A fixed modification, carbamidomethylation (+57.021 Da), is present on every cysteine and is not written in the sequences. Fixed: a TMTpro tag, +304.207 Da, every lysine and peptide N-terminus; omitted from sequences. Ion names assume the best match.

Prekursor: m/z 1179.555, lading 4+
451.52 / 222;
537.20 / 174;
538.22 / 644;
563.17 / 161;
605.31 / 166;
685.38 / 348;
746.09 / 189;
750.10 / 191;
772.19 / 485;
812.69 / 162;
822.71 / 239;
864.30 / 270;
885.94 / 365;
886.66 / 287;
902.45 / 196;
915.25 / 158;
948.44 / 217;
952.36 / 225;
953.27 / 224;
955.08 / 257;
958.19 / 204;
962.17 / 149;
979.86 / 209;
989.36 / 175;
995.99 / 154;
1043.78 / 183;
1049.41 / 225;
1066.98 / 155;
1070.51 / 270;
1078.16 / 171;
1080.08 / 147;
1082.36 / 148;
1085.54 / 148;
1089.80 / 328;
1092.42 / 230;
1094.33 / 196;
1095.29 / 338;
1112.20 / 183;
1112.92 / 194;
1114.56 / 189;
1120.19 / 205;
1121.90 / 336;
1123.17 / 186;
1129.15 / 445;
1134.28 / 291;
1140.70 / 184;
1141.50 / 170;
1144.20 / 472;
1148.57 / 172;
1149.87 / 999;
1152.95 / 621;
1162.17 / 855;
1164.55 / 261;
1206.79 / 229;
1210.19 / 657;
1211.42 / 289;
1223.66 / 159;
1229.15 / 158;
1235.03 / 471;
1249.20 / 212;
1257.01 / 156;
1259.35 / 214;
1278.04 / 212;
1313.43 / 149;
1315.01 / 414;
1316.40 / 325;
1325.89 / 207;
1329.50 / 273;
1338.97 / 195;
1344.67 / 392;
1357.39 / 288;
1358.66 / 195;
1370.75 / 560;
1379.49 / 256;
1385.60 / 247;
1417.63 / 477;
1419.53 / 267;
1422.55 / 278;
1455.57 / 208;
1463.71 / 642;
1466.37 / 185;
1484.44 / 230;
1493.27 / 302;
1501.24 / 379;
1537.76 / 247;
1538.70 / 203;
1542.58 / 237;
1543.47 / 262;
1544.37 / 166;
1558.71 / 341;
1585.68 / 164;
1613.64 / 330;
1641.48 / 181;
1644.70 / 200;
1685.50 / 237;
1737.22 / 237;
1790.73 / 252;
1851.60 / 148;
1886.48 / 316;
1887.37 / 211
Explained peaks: 538.22 (y2); 685.38 (y3); 772.19 (y4); 1313.43 (y20++); 952.36 (b6); 1357.39 (b9); 1542.58 (b11); 1790.73 (b13); 1152.95 (b18++); 1484.44 (b24++); 1737.22 (b28++); 1851.60 (b30++); 1455.57 (y10-NH3); 1144.20 (b18-H2O++); 1229.15 (b20-H2O++); 1543.47 (b11 isotope)
First choice: AEN(+0.98)GQFEEFGQTFGENDVIGCFANFETEEVELSFSK [0.70] / AENGQFEEFGQTFGEN(+0.98)DVIGCFANFETEEVELSFSK [0.10] / AENGQFEEFGQTFGENDVIGCFAN(+0.98)FETEEVELSFSK [0.05] / something unlisted [0.15]
Source protein: Heterogeneous nuclear ribonucleoprotein U-like protein 2 (HNRNPUL2, Q1KMD3)
Location: 343-378
Neutral mass: 4714.191 Da

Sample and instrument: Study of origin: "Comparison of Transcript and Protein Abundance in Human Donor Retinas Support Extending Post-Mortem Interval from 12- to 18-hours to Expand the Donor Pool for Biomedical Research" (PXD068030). Sample species: Homo sapiens. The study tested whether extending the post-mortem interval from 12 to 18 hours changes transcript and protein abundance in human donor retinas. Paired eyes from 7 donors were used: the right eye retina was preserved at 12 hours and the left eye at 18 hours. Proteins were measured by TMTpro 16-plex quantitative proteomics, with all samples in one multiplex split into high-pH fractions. Digestion enzyme: trypsin. Note that the data were acquired on Orbitrap Eclipse with CID fragmentation. Fragment masses are of low resolution, good to about 0.5 m/z.